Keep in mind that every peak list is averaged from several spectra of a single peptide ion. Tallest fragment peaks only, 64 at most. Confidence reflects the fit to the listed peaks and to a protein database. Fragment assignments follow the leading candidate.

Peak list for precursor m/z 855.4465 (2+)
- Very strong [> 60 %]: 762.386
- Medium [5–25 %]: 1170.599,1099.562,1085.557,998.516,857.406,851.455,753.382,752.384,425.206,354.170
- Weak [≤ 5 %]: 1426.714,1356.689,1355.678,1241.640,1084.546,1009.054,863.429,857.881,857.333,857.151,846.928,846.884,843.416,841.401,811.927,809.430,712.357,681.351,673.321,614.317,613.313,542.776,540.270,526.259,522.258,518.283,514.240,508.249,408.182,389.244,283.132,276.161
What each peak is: y_2 +TR = 276.161; y_3 +I = 389.244; y_4 +E = 518.283; y_5 +Y = 681.351; y_6 +A = 752.384; y_7 +V = 851.455; y_8 +F = 998.516; y_9 +T = 1099.562; y_10 +A = 1170.599; y_11 +A = 1241.640; y_12 +N = 1355.678; y_13 +A = 1426.714; y_14 2+ +P = 762.386; y_15 2+ +V = 811.927; b_6 = 540.270; b_8 +AT = 712.357; y_14-H2O 2+ = 753.382; b_6-H2O = 522.258; b_9-H2O = 841.401; parent-NH3 2+ = 846.928; PAN internal = 283.132; PANA internal = 354.170; PANAA internal = 425.206; PANAAT internal = 526.259
Assignment: SVPANAATFVAYEITR
How sure: secure
Other candidates: -
Mods: none; Chemical formula: C77H120N20O24; Theoretical neutral mass: 1708.8784 Da; Matched intensity: 79%; Order not fixed by the main ion series: T15-R16

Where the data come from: The sample was prepared from Zea mays. The technique used to fragment the peptides was CID.